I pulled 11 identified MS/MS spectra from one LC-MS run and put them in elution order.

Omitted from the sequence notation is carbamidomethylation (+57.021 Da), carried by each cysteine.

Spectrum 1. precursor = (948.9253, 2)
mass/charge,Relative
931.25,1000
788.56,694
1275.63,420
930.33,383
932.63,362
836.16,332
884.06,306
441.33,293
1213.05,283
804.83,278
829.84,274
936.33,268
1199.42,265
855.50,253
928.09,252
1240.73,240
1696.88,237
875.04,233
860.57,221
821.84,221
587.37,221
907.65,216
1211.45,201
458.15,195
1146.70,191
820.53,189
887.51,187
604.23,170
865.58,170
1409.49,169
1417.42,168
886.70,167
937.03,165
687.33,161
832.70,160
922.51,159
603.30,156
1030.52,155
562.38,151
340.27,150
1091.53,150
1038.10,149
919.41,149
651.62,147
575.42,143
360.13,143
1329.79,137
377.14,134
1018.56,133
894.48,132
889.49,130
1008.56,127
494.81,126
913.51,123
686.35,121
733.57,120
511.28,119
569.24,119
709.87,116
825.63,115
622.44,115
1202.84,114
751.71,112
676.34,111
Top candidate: EETVYEQETPETEANK
P(correct): 99%
Residues whose order the peaks leave open: E1-T3, V4-Y5, P10-E11, T12-K16
Peak identities: 360.13: b3 | 441.33: b4-H2O | 562.38: y5 | 622.44: b5 | 733.57: b6-H2O | 788.56: y7 | 889.49: y8 | 1008.56: b8 | 1018.56: y9 | 1091.53: b9-H2O | 1146.70: y10 | 1275.63: y11

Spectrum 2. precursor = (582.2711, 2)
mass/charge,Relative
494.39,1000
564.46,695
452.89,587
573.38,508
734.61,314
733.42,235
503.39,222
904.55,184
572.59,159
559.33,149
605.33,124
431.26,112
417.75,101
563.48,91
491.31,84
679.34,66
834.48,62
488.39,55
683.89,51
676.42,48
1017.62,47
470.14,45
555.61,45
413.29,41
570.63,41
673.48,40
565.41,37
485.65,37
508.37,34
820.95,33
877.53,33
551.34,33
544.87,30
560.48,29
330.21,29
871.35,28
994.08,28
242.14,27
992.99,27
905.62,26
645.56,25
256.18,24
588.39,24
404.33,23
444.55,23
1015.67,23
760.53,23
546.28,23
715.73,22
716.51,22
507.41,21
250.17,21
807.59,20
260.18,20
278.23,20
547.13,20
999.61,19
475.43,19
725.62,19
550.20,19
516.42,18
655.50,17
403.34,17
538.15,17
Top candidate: [Gln->pyro-Glu]-QFATGANSEQK
P(correct): 99%
Residues whose order the peaks leave open: Q1-A3, E9-Q10
Peak identities: 242.14: b2-NH3 | 330.21: b3 | 404.33: y3 | 413.29: b4-H2O | 417.75: y8^2+ | 431.26: b4 | 488.39: b5 | 491.31: y4 | 559.33: b6 | 560.48: b6 isotope | 573.38: precursor-H2O^2+ | 588.39: y5-NH3 | 605.33: y5 | 673.48: b7 | 676.42: y6 | 733.42: y7 | 760.53: b8 | 834.48: y8 | 871.35: b9-H2O | 1017.62: b10

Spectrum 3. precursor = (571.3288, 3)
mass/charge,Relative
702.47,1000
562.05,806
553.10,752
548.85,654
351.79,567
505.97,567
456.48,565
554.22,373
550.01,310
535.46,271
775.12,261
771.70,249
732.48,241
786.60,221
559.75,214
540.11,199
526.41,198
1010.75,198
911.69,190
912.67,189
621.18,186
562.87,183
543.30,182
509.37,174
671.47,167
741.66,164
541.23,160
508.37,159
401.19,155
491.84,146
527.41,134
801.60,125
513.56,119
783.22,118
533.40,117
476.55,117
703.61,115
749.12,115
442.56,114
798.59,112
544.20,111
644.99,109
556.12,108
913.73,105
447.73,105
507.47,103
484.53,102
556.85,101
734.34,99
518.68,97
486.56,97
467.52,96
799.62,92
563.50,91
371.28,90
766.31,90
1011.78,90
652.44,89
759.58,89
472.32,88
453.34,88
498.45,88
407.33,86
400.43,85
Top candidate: VADSVRAIVVPGSQSVK
P(correct): 99%
Residues whose order the peaks leave open: V1-A2, D3-V5, R6-A7, I8-V9, P11-S15, V16-K17
Peak identities: 351.79: y7^2+ | 456.48: b9^2+ | 472.32: b5 | 505.97: b10^2+ | 507.47: y10^2+ | 621.18: y12^2+ | 702.47: y7 | 703.61: y7 isotope | 734.34: b15^2+ | 771.70: y15^2+ | 801.60: y8 | 911.69: b9 | 1010.75: b10 | 1011.78: b10 isotope

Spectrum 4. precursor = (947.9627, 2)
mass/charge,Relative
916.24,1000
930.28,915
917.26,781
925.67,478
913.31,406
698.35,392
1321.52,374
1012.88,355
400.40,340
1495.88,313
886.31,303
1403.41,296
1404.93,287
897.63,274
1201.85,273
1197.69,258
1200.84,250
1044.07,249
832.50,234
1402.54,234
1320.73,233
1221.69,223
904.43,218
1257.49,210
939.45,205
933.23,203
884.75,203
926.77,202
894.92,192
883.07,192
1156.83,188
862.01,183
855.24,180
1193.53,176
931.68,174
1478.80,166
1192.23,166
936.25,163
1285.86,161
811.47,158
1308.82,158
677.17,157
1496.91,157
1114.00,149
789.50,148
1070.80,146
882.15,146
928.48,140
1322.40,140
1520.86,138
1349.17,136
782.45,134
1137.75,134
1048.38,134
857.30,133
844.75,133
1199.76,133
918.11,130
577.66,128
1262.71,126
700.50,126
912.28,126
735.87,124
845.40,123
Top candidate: VM[Oxidation]EDGFSTSGGLGAGLPGVK
P(correct): 90%
Residues whose order the peaks leave open: V1-D4, G5-F6, G10-L12, G13-L16, P17-K20
Peak identities: 400.40: y4 | 782.45: b7 | 925.67: y11 | 926.77: y11 isotope | 1012.88: y12 | 1197.69: b12 | 1200.84: y14 | 1404.93: y16 | 1495.88: b16 | 1496.91: b16 isotope

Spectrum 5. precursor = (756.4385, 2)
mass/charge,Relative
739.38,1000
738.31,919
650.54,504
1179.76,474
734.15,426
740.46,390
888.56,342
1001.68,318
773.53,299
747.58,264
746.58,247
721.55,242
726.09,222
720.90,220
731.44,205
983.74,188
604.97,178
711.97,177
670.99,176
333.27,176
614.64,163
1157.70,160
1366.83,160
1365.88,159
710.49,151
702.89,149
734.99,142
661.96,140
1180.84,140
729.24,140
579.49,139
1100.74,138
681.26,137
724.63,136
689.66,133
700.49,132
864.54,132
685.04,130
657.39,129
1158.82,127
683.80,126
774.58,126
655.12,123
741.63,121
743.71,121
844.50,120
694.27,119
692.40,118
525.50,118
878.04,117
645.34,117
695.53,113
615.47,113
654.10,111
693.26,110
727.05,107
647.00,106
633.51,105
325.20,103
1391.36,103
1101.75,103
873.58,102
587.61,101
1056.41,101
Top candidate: VLAAGVIDGRNIWK
P(correct): 99%
Residues whose order the peaks leave open: V1-L2, G9-I12
Peak identities: 333.27: y2 | 579.49: y10^2+ | 650.54: y12^2+ | 721.55: b8-H2O | 739.38: b8 | 740.46: b8 isotope | 747.58: precursor-H2O^2+ | 773.53: y6 | 774.58: y6 isotope | 888.56: y7 | 1001.68: y8 | 1100.74: y9 | 1101.75: y9 isotope | 1157.70: y10 | 1158.82: y10 isotope | 1179.76: b12 | 1180.84: b12 isotope | 1365.88: b13 | 1366.83: b13 isotope

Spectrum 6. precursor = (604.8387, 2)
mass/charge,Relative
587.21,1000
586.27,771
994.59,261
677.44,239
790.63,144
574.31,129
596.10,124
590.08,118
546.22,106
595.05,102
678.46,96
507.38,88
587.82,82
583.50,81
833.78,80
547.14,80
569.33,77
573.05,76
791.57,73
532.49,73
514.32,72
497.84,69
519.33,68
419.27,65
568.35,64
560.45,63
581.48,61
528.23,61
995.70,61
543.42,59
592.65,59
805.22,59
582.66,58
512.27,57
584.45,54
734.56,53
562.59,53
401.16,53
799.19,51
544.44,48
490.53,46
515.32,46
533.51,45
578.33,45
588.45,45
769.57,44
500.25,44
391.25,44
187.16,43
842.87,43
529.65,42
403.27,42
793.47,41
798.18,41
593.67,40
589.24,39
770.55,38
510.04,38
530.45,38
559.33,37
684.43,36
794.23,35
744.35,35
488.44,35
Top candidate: TIGFIGLGVM[Oxidation]GK
P(correct): 90%
Residues whose order the peaks leave open: T1-I2, G3-F4, G6-L7, G8-K12
Peak identities: 391.25: a4 | 419.27: b4 | 497.84: y10^2+ | 507.38: y5 | 514.32: b5-H2O | 532.49: b5 | 596.10: precursor-H2O^2+ | 677.44: y7 | 678.46: y7 isotope | 684.43: b7-H2O | 790.63: y8 | 791.57: y8 isotope | 994.59: y10 | 995.70: y10 isotope

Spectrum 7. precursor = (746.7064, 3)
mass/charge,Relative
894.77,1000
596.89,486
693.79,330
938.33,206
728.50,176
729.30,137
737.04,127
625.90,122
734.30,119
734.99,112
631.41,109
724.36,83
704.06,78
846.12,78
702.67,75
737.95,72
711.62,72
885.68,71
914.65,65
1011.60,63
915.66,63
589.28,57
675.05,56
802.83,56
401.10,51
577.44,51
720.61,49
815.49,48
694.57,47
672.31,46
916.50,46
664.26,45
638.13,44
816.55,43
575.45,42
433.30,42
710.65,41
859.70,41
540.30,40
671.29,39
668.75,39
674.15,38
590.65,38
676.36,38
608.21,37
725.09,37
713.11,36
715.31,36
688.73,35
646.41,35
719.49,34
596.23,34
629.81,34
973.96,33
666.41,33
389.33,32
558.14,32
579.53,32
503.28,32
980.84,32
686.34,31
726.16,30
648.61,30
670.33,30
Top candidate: ESFSPSEM[Oxidation]QAIAQELASLRK
P(correct): 90%
Residues whose order the peaks leave open: E1-F3, P5-A16, S17-K20
Peak identities: 503.28: y4 | 596.89: y16^3+ | 625.90: y17^3+ | 894.77: y16^2+ | 938.33: y17^2+

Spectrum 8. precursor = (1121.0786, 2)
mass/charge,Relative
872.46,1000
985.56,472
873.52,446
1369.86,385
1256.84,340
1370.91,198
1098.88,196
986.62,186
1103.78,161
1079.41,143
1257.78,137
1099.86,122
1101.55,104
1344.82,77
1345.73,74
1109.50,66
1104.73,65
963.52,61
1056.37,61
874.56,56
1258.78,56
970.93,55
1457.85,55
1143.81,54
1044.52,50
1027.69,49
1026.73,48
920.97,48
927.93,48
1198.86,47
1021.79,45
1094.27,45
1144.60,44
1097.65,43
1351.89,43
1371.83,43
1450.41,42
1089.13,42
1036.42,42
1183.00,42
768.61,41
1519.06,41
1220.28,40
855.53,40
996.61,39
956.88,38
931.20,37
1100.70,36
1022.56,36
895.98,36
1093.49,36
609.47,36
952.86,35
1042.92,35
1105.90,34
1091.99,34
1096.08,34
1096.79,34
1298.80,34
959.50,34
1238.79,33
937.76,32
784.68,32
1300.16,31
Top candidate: EAAAQAEIIM[Oxidation]VLLPDEQQQK
P(correct): 90%
Residues whose order the peaks leave open: E1-I8, P14-K20
Peak identities: 784.68: b8 | 855.53: y7-NH3 | 872.46: y7 | 873.52: y7 isotope | 985.56: y8 | 986.62: y8 isotope | 1026.73: b10-H2O | 1027.69: b10-NH3 | 1044.52: b10 | 1098.88: y9 | 1099.86: y9 isotope | 1143.81: b11 | 1238.79: b12-H2O | 1256.84: b12 | 1257.78: b12 isotope | 1344.82: y11 | 1345.73: y11 isotope | 1351.89: b13-H2O | 1369.86: b13 | 1370.91: b13 isotope | 1457.85: y12

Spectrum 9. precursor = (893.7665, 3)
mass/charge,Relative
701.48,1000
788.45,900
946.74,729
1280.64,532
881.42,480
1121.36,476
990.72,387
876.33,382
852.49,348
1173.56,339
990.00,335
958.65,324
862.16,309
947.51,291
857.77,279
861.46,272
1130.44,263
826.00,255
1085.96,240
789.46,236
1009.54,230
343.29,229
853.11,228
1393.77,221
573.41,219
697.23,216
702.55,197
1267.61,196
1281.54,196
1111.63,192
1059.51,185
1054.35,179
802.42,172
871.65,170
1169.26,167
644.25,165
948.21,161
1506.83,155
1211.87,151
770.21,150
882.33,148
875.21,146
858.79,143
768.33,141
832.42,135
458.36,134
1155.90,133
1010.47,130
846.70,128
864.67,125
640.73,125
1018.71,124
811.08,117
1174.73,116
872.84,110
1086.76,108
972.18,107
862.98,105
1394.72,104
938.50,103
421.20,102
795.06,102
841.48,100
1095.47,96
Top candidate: DAAYAM[Oxidation]ELGADGVLLNTAVSGADDPVK
P(correct): 99%
Residues whose order the peaks leave open: D1-A3, A5-E7, D11-V13, A18-V19, P25-K27
Peak identities: 343.29: y3 | 421.20: b4 | 458.36: y4 | 573.41: y5 | 640.73: b13^2+ | 644.25: y13^2+ or y6 | 701.48: y7 | 702.55: y7 isotope | 768.33: b7 | 788.45: y8 | 789.46: y8 isotope | 811.08: b16^2+ | 852.49: b17-H2O^2+ | 861.46: b17^2+ | 871.65: y18^2+ | 881.42: b8 | 882.33: b8 isotope | 938.50: b9 | 946.74: b19^2+ | 958.65: y10 | 990.00: b20^2+ | 1009.54: b10 | 1010.47: b10 isotope | 1018.71: b21^2+ | 1054.35: b22^2+ | 1059.51: y11 | 1111.63: b23^2+ | 1121.36: y23-H2O^2+ | 1130.44: y23^2+ | 1169.26: b24^2+ | 1173.56: y12 | 1174.73: y12 isotope | 1211.87: y24^2+ | 1280.64: b13 | 1281.54: b13 isotope | 1393.77: b14 | 1394.72: b14 isotope | 1506.83: b15

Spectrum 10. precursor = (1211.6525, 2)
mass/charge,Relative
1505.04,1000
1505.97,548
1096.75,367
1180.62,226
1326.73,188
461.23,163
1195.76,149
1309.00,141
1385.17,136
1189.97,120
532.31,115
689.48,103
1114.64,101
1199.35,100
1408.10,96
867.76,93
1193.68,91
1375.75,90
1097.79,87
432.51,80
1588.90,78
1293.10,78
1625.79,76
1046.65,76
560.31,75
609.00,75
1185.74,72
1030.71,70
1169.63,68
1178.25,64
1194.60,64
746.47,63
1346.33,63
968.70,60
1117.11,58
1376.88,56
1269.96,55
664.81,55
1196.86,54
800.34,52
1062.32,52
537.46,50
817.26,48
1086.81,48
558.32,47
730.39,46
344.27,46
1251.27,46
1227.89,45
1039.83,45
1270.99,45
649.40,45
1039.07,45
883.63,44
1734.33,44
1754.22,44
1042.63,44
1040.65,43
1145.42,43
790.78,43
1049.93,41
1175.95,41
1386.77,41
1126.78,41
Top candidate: [Gln->pyro-Glu]-QEYGVETKPVIVGPYTFVTLAK
P(correct): 99%
Residues whose order the peaks leave open: Q1-G4, P14-V18, T19-K22
Peak identities: 432.51: y4 | 461.23: b4 | 532.31: a5 | 560.31: b5 | 689.48: b6 | 817.26: y15^2+ | 867.76: y16^2+ | 1039.83: y9 | 1086.81: a10 | 1096.75: y10 | 1114.64: b10 | 1195.76: y11 | 1196.86: y11 isotope | 1227.89: b11 | 1309.00: y12 | 1326.73: b12 | 1408.10: y13 | 1505.04: y14 | 1505.97: y14 isotope | 1734.33: y16

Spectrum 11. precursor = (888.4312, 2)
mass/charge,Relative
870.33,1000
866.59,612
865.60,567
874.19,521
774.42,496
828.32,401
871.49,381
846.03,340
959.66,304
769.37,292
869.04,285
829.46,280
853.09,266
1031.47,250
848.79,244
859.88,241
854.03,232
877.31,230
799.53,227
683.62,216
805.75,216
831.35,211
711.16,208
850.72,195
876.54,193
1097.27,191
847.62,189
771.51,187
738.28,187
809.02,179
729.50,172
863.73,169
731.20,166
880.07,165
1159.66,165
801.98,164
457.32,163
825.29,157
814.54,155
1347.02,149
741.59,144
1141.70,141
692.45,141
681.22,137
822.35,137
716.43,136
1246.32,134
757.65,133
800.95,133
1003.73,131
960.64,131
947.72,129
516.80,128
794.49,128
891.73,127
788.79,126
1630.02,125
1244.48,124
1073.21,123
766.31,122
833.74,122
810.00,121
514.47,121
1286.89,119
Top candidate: DDTVVSTVMSNLGFYK
P(correct): 90%
Residues whose order the peaks leave open: D1-S6, T7-V8, N11-L12, F14-K16
Peak identities: 457.32: y3 | 514.47: y4 | 741.59: y6 | 799.53: b8-H2O | 828.32: y7 | 959.66: y8 | 960.64: y8 isotope | 1159.66: y10 | 1244.48: b12-H2O

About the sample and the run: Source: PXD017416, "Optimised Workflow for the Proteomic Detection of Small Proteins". Material from Bacillus subtilis subsp. subtilis str. 168 was analysed. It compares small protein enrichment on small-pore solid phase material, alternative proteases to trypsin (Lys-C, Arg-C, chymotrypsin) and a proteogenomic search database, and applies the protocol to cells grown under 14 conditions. The protease used was trypsin. Fragmentation mode: CID. The fragment scans are low resolution (about ±0.5 m/z).